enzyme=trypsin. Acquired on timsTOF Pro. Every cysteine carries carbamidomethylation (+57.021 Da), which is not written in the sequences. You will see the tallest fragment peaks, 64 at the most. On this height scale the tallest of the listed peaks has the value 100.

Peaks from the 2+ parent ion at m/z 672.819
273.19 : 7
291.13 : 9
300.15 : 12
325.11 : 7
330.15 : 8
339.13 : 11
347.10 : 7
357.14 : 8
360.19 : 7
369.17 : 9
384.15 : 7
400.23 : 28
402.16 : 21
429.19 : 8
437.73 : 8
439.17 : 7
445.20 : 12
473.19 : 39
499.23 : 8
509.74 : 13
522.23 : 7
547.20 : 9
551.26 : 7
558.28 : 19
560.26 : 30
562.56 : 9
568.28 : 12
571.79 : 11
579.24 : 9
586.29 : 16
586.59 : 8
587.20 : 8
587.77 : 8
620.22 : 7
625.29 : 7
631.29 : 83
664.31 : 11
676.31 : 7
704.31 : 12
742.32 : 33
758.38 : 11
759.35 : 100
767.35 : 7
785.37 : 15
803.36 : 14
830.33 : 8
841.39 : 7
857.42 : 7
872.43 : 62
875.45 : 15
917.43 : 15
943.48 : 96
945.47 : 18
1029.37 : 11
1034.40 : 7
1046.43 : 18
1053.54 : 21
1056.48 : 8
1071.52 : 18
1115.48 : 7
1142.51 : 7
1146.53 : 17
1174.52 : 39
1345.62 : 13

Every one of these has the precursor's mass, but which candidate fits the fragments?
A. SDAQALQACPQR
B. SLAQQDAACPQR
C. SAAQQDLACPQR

The peptide is SDAQALQACPQR (A).

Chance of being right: 99%
Identified fragments: 400.23: y3 | 560.26: y4 | 631.29: y5 | 759.35: y6 | 872.43: y7 | 943.48: y8 | 1071.52: y9 | 571.79: y10++ | 402.16: b4 | 473.19: b5 | 586.29: b6 | 785.37: b8 | 742.32: y6-NH3 | 384.15: b4-H2O | 568.28: b6-H2O | 445.20: a5 | 558.28: a6 | 664.31: parent-NH3++